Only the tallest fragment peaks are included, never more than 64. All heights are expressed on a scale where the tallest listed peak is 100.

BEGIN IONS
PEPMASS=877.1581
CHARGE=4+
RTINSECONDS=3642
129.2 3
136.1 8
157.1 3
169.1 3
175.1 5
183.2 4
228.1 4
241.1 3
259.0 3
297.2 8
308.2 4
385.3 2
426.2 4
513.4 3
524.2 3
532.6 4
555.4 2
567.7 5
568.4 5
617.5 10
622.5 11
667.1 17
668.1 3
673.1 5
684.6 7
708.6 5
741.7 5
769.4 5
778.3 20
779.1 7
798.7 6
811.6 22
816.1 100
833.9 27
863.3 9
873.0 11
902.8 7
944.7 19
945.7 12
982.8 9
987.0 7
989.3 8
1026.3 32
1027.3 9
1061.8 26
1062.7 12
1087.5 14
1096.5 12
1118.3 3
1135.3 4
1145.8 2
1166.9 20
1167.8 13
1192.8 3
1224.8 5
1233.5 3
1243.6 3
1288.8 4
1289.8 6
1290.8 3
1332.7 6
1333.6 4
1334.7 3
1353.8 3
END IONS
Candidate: SSAPAQEEEEDPLAYYEN[+0.9840]HTSQIEIVRQDR
Confidence: 50%
Alternative assignments: SSAPAQEEEEDPLAYYENHTSQIEIVRQ[+0.9840]DR (15%); SSAPAQEEEEDPLAYYENHTSQ[+0.9840]IEIVRQDR (15%); SSAPAQEEEEDPLAYYENHTSQIEIVRQDR isolated at M+1 (10%)
Organism: Mus musculus
Observed mass: 3504.603 Da
Peak assignments for the leading candidate: 1026.3 -> y16 2+, 1061.8 -> y17 2+, 944.7 -> y15 2+, 1087.5 -> y27 3+, 873.0 -> parent-H2O 4+, 622.5 -> y10 2+, 989.3 -> y24 3+, 136.1 -> Y immonium, 1224.8 -> y20 2+, 769.4 -> y6-NH3, 228.1 -> b3-H2O, 524.2 -> b6-H2O, 1353.8 -> y22 2+, 1243.6 -> y10

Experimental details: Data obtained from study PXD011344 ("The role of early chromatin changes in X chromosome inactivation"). Sample species: Mus musculus. Experimental condition: strain: TX1072 female embryonic stem cell line or derived clone; material: embryonic stem cell nuclear extract; extract: anti-FLAG immunoprecipitation, on-bead digest. Digestion: trypsin. The spectra come from Orbitrap Fusion, and fragmentation was by HCD. Fragment masses are of low resolution, good to about 0.5 m/z.